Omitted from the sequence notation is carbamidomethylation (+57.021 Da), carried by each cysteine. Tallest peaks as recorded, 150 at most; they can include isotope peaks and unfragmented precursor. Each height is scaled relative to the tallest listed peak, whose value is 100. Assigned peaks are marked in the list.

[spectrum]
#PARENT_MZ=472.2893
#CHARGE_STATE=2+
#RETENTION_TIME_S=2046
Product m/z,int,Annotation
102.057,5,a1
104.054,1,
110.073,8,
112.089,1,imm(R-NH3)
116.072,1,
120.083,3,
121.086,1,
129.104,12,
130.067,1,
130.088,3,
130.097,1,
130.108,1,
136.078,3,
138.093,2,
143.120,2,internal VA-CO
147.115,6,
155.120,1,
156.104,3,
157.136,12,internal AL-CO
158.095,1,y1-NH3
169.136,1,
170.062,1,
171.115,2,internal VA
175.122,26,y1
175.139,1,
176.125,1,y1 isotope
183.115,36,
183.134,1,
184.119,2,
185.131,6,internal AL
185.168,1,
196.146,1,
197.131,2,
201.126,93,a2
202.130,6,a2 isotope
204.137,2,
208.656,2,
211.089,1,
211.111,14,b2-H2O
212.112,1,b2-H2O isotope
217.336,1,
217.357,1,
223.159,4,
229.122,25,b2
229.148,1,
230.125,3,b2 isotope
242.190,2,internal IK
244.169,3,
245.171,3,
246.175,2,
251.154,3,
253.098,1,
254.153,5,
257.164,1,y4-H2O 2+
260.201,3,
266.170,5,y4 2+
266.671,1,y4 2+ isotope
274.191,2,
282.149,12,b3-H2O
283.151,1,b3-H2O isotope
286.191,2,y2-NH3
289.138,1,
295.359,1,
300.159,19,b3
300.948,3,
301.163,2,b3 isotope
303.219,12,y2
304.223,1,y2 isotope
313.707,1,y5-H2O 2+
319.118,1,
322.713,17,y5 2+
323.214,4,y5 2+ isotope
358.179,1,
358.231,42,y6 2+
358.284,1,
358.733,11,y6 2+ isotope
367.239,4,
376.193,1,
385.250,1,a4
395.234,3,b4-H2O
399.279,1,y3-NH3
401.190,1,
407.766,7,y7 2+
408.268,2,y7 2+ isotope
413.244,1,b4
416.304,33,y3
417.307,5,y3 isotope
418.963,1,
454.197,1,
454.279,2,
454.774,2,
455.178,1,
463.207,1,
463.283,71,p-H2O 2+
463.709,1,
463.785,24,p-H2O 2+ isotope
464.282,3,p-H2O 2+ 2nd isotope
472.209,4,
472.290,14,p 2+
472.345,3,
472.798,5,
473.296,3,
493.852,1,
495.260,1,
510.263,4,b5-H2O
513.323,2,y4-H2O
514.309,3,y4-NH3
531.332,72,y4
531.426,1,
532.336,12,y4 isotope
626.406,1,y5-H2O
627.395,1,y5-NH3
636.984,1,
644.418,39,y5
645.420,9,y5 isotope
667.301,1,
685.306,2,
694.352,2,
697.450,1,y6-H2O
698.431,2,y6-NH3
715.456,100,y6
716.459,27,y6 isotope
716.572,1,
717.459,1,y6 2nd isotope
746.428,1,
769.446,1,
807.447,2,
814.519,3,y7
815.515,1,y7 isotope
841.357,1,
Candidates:
1. EVALDIKR (confidence 0.99)
Formula: C41H74N12O13
Explained intensity: 82%
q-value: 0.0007
From protein: Small ribosomal subunit protein uS13 (rpsM, A0A1D2JVK1)
Position in protein: 72-79
Organism: Brochothrix thermosphacta
Observed mass: 942.564 Da
Residues whose order the peaks leave open: none

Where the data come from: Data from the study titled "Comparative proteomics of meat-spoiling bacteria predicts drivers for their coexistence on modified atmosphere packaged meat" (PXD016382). Sample details: material: bacterial cells; medium: meat simulation medium; time: exponential growth phase. Proteolysis was carried out with trypsin. Fragmentation: HCD; instrument: Q Exactive HF-X.